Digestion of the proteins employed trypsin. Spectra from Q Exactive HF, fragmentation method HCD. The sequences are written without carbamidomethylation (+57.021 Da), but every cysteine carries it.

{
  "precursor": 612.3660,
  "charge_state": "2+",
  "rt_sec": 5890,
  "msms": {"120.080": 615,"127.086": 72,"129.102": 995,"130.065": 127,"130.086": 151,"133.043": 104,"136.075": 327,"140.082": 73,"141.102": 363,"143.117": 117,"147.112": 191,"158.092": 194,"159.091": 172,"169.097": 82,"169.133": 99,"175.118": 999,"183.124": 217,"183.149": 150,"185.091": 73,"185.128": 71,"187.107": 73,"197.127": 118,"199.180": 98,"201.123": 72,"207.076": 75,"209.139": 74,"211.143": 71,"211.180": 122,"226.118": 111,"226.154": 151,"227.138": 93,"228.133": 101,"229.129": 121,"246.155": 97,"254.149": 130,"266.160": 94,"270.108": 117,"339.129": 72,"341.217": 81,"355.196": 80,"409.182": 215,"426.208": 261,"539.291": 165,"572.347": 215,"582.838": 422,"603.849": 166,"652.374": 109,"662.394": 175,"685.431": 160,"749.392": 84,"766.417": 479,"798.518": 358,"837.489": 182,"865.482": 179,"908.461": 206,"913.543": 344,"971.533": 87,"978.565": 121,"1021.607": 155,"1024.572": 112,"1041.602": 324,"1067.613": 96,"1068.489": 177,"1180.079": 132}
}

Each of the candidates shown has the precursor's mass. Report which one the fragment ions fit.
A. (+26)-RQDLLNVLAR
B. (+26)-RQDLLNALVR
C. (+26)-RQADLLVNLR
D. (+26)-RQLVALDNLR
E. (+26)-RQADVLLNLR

Pick A, (+26)-RQDLLNVLAR. Matched ions (b and y): 14 for A, 11 for B, 4 for C, 4 for D and 5 for E.

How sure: good
Peak assignments: 158.092 -> y(1)-NH3, 175.118 -> y(1), 183.124 -> b(1), 185.128 -> LA internal, 228.133 -> LN internal, 229.129 -> y(2)-NH3, 246.155 -> y(2), 341.217 -> LLN internal, 409.182 -> b(3)-NH3, 426.208 -> b(3), 539.291 -> b(4), 572.347 -> y(5), 603.849 -> parent-NH3²⁺, 652.374 -> b(5), 685.431 -> y(6), 749.392 -> b(6)-NH3, 766.417 -> b(6), 798.518 -> y(7), 837.489 -> a(7), 865.482 -> b(7), 913.543 -> y(8), 978.565 -> b(8), 1024.572 -> y(9)-NH3, 1041.602 -> y(9)